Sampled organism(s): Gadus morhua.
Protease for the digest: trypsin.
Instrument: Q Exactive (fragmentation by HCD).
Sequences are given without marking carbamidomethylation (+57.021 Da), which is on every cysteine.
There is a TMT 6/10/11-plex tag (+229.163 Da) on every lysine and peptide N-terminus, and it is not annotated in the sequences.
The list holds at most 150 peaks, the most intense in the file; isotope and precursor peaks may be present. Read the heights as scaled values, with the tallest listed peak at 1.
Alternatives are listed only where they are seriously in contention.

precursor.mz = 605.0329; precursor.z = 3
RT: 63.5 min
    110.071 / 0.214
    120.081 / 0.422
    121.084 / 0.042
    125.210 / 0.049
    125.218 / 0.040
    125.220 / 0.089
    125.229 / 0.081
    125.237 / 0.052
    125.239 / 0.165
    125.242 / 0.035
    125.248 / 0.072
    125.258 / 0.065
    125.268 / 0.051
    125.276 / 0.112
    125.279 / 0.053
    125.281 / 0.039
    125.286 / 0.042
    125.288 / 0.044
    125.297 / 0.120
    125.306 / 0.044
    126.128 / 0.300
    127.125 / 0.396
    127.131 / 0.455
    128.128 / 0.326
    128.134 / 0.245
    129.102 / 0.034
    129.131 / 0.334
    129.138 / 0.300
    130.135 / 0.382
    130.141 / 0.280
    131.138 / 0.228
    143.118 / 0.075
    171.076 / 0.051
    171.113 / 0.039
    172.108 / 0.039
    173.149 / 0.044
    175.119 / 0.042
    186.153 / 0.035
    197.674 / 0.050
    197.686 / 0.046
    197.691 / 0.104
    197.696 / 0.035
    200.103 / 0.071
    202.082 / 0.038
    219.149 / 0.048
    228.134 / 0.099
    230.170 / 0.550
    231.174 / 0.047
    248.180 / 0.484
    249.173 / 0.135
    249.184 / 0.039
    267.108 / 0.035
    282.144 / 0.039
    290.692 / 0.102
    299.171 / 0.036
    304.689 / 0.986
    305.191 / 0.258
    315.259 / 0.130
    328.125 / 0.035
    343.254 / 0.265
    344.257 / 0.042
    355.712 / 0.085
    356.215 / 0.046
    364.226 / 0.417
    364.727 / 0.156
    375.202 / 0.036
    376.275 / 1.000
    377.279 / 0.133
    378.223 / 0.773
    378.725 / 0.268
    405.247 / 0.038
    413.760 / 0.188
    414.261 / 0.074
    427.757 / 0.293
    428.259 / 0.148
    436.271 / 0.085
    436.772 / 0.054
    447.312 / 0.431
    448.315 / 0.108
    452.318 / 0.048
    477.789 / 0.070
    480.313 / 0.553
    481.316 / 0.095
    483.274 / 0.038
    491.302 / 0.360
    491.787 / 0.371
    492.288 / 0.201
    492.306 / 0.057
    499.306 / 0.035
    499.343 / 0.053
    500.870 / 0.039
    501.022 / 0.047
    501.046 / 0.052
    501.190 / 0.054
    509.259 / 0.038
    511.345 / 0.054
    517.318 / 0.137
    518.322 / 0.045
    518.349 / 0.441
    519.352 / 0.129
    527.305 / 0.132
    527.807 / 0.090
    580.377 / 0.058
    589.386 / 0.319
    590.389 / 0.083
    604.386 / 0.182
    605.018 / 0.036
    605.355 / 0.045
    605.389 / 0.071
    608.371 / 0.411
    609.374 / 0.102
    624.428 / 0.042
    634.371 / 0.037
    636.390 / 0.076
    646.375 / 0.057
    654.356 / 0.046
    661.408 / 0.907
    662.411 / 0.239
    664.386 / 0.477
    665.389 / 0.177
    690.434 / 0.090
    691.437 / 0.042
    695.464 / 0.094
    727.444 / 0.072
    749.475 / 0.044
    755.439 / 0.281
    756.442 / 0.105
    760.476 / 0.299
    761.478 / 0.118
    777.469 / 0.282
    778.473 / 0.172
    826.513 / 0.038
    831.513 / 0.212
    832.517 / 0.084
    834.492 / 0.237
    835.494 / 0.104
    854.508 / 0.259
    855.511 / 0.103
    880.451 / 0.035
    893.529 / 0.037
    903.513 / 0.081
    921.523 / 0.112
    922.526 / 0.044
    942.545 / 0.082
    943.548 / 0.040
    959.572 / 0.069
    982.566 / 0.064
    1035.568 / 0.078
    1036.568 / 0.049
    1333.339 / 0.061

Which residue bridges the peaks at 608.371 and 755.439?
Observed 147.068, residue mass 147.068, matched to phenylalanine (F).

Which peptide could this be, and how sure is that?
IHQFVQAVGLDK (confidence 0.90)

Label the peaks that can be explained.
mz,ion
110.071,Imm-H
120.081,Imm-F
121.084,Imm-F isotope
126.128,reporter
127.125,reporter
127.131,reporter
128.128,reporter
128.134,reporter
129.131,reporter
129.138,reporter
130.135,reporter
130.141,reporter
131.138,reporter
143.118,internal-AV-CO
171.113,internal-AV
172.108,internal-QA-CO
200.103,internal-QA
228.134,internal-VQ
230.170,intact tag
231.174,intact tag isotope
299.171,internal-VQA
304.689,b3++
305.191,b3++ isotope
315.259,a1
343.254,b1
344.257,b1 isotope
375.202,internal-QFV
376.275,y1
377.279,y1 isotope
378.223,b4++
378.725,b4++ isotope
427.757,b5++
428.259,b5++ isotope
452.318,a2
480.313,b2
481.316,b2 isotope
483.274,b6-NH3++
491.302,y2
491.787,b6++
492.288,b6++ isotope
492.306,y2 isotope
527.305,b7++
527.807,b7++ isotope
580.377,a3
608.371,b3
609.374,b3 isotope
661.408,y4
662.411,y4 isotope
727.444,a4
755.439,b4
756.442,b4 isotope
760.476,y5
761.478,y5 isotope
826.513,a5
831.513,y6
832.517,y6 isotope
854.508,b5
855.511,b5 isotope
942.545,y7-NH3
943.548,y7-NH3 isotope
959.572,y7
982.566,b6

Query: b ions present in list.
b1, b2, b3, b4, b5, b6 and b7.

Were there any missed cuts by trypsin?
Zero missed sites.

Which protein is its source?
Abhydrolase domain containing 6, acylglycerol lipase (A0A8C4ZBK3), residues 210 to 221.

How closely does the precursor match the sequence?
The error is +5.8 ppm, given a calculated m/z of 605.0294.